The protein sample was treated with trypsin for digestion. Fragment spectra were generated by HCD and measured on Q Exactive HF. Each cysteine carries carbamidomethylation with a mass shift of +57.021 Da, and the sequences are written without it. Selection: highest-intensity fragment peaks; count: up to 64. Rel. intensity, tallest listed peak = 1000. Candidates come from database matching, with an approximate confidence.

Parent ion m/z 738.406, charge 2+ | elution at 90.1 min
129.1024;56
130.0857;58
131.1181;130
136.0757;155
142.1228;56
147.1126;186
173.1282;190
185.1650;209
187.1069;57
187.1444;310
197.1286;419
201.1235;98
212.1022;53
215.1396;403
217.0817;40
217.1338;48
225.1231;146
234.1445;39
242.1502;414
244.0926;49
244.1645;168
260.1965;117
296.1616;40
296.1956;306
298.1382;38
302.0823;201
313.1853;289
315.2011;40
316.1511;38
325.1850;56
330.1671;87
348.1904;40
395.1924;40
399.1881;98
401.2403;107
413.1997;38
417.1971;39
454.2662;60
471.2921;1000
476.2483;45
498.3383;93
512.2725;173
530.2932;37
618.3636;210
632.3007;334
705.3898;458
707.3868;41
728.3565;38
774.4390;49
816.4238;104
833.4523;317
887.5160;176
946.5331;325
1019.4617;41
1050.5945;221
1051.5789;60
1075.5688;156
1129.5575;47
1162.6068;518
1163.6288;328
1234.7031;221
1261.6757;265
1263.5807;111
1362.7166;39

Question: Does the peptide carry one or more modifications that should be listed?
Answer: None to report.

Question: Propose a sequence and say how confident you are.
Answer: ITVSELQSFPNLK (0.99)

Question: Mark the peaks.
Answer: 129.1024 [y1-H2O], 130.0857 [y1-NH3], 147.1126 [y1], 173.1282 [internal TV-CO], 187.1069 [internal VS], 187.1444 [a2], 197.1286 [b2-H2O], 201.1235 [internal TV], 212.1022 [internal PN], 215.1396 [b2], 217.0817 [internal SE], 242.1502 [internal LQ], 260.1965 [y2], 296.1956 [b3-H2O], 298.1382 [internal VSE-H2O], 316.1511 [internal VSE], 325.1850 [internal PNL], 330.1671 [internal SEL], 401.2403 [b4], 417.1971 [internal TVSE], 454.2662 [y4-NH3], 471.2921 [y4], 476.2483 [internal LQSF], 512.2725 [b5-H2O], 618.3636 [y5], 705.3898 [y6], 816.4238 [y7-NH3], 833.4523 [y7], 946.5331 [y8], 1075.5688 [y9], 1162.6068 [y10], 1261.6757 [y11], 1362.7166 [y12]

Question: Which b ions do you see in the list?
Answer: b2 and b4.

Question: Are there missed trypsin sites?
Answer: No missed sites.